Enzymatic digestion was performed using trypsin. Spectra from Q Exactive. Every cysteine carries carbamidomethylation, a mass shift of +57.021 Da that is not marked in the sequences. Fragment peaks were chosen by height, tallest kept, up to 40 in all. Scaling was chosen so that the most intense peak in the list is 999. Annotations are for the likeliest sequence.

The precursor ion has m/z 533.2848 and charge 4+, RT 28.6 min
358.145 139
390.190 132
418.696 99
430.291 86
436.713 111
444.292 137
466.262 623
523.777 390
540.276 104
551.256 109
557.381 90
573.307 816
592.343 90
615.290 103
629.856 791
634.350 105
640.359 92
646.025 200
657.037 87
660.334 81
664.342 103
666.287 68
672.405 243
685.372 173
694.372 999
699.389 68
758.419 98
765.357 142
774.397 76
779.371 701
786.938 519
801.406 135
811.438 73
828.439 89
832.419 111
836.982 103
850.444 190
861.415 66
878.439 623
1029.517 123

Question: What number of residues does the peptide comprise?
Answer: 18 residues.

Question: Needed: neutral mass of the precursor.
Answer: Computed: 2129.110 Da. Method: (m/z − 1.00728) × 4.

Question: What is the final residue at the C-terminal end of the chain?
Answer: Arginine (R)

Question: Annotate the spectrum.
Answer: 430.29 -> y_3; 466.26 -> y_7^2+; 523.78 -> y_8^2+; 573.31 -> y_9^2+; 629.86 -> y_10^2+; 694.37 -> y_11^2+; 758.42 -> y_12^2+; 786.94 -> y_13^2+; 646.03 -> y_16^3+; 358.15 -> b_3; 615.29 -> b_6; 436.71 -> b_8^2+; 801.41 -> y_6-NH3; 1029.52 -> y_8-NH3; 685.37 -> y_11-H2O^2+

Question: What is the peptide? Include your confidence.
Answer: GHYTVGKEIVDLCLDRVR (very strong)

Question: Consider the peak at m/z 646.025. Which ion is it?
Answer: You are looking at y_16^3+ at m/z 646.025, which corresponds to the last 16 residues (YTVGKEIVDLCLDRVR), charge 3+.